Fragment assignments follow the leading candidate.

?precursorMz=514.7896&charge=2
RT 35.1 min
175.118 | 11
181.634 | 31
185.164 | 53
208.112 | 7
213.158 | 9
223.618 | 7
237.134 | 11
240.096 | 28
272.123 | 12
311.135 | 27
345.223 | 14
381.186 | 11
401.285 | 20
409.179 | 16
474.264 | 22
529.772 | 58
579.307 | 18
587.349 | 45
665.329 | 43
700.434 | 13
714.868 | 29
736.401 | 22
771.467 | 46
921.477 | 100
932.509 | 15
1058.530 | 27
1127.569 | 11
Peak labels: 175.118: y1+, 345.223: y3+, 474.264: y4+, 587.349: y5+, 700.434: y6+, 771.467: y7+, 240.096: b2-H2O+, 311.135: b3-H2O+
Best candidate: EQALLELGR [very strong, 99%]
Mods: none; Monoisotopic mass: 1027.5662 Da; Share of listed intensity explained: 29%; Cleavages seen: 6 of 8; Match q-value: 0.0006; Source protein: Protein CAF40 (CAF40, P53829); Location: 120-128; Precursor neutral mass: 1027.565 Da; Residues whose order the peaks leave open: E1-Q2, L7-G8

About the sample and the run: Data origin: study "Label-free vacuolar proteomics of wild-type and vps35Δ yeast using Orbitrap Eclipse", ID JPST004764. Source species: Saccharomyces cerevisiae. The sample: strain: BY4741; material: isolated vacuoles; genotype: vps35 deletion; time: stationary phase. Digestion protease: trypsin. Instrument: Orbitrap Eclipse; fragmentation: HCD.